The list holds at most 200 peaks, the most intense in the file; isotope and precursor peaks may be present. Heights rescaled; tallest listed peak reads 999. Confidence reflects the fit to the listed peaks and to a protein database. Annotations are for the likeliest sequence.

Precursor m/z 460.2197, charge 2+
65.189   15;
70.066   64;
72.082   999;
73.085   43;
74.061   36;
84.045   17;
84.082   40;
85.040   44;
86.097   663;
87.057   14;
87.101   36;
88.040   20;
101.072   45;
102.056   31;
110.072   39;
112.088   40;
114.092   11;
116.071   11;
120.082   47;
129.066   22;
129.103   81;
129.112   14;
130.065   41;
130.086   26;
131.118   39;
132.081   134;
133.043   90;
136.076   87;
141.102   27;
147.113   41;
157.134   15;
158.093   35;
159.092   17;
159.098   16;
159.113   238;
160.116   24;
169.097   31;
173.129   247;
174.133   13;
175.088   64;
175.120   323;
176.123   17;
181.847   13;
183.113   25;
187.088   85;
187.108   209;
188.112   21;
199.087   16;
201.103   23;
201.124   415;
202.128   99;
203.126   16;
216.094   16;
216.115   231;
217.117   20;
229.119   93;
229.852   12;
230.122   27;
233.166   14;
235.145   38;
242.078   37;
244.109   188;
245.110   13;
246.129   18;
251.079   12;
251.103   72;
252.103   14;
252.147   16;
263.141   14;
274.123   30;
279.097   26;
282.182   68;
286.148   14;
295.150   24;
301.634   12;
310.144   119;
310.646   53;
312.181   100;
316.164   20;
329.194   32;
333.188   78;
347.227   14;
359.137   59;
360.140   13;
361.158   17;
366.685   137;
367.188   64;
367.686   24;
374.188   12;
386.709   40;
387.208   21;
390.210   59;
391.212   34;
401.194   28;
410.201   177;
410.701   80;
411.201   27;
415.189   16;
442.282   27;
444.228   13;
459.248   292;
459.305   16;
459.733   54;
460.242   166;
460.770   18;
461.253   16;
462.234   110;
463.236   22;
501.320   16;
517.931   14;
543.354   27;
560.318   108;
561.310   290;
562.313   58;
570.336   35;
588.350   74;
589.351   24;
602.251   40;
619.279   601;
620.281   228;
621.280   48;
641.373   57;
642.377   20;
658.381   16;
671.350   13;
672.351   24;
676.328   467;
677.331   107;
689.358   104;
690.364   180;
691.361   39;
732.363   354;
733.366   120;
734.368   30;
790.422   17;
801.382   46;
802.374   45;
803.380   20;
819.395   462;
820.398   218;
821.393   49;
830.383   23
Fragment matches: imm V = 72.082; imm V isotope = 73.085; imm T = 74.061; imm E-H2O = 84.045; imm D = 88.040; imm E = 102.056; imm R-NH3 = 112.088; y1-NH3 = 158.093; imm W = 159.092; y1 = 175.120; y1 isotope = 176.123; a2 = 216.115; a2 isotope = 217.117; b2 = 244.109; b2 isotope = 245.110; y3-NH3 = 316.164; y3 = 333.188; b3 = 359.137; b3 isotope = 360.140; y4 = 462.234; y4 isotope = 463.236; y6 = 676.328; y6 isotope = 677.331
Sequences that fit:
* GWDVETGR: 98%
Modified residues: none | Precursor mass error: +5.8 ppm | Matched intensity: 25% | Cleavages seen: 5 of 7 | Species: Homo sapiens | Measured neutral mass: 918.425 Da | Order not fixed by the main ion series: G1-W2, T6-G7

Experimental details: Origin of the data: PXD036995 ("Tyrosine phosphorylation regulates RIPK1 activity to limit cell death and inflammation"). Species: Homo sapiens. The sample: strain: HEK293T; material: cells; genotype: overexpression of Flag-tagged human RIPK1; treatment: anti-Flag pull-down of Flag-RIPK1; extract: anti-Flag immunoprecipitate, in-gel tryptic digest. For digestion, trypsin was used. The measurements used Orbitrap Fusion as the mass spectrometer and HCD for fragmentation.